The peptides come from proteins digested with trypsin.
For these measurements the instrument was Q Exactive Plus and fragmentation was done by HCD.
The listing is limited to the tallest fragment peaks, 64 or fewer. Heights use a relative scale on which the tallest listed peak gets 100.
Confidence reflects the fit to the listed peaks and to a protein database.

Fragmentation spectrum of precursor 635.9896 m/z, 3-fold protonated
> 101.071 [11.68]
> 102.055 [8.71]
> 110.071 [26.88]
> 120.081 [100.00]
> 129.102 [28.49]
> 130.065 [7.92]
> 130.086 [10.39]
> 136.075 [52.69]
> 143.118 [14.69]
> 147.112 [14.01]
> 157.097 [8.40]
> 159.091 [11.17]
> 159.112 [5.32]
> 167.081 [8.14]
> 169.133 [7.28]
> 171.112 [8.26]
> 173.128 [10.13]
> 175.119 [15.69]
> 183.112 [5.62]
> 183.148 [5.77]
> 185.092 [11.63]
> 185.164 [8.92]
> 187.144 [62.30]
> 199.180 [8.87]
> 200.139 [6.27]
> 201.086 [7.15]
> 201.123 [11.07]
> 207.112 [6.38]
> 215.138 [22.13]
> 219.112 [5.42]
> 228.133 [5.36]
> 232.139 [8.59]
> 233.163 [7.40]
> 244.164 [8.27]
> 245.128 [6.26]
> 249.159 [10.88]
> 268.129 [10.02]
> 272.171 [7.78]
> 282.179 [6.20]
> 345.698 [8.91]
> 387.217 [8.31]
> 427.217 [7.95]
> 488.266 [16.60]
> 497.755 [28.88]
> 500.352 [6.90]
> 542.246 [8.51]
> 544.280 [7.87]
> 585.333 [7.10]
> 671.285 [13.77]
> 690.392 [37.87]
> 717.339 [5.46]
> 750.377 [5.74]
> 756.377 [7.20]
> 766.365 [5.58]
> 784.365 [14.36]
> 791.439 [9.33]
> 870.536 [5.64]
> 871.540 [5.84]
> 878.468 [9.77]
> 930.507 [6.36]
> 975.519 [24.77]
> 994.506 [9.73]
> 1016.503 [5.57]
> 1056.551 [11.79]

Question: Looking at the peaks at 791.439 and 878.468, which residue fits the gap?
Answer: The two peaks differ by 87.029; this matches serine (S), residue mass 87.032.

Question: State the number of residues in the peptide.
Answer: 16 residues in total.

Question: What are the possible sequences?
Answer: PSIEDELFPSTPGK[+114.0429]FK 0.99

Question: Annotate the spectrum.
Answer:
| m/z | ion |
|---|---|
| 102.055 | imm. E |
| 120.081 | imm. F |
| 129.102 | y1-H2O |
| 130.086 | y1-NH3 |
| 147.112 | y1 |
| 157.097 | a2 |
| 167.081 | b2-H2O |
| 185.092 | b2 |
| 345.698 | y5^2 |
| 387.217 | y6-H2O^2 |
| 427.217 | b4 |
| 488.266 | y8^2 |
| 542.246 | b5 |
| 671.285 | b6 |
| 690.392 | y5 |
| 756.377 | a7 |
| 766.365 | b7-H2O |
| 784.365 | b7 |
| 791.439 | y6 |
| 878.468 | y7 |
| 975.519 | y8 |

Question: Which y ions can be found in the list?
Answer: y1, y5, y6, y7 and y8.

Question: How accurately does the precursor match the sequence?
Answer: Compared with the calculated m/z (635.9913), the error amounts to -2.6 ppm.

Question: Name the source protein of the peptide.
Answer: UDP-glucuronate 4-epimerase 1 (GAE1, Q9M0B6), residues 2 to 17.

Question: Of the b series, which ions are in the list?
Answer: b2, b4, b5, b6 and b7.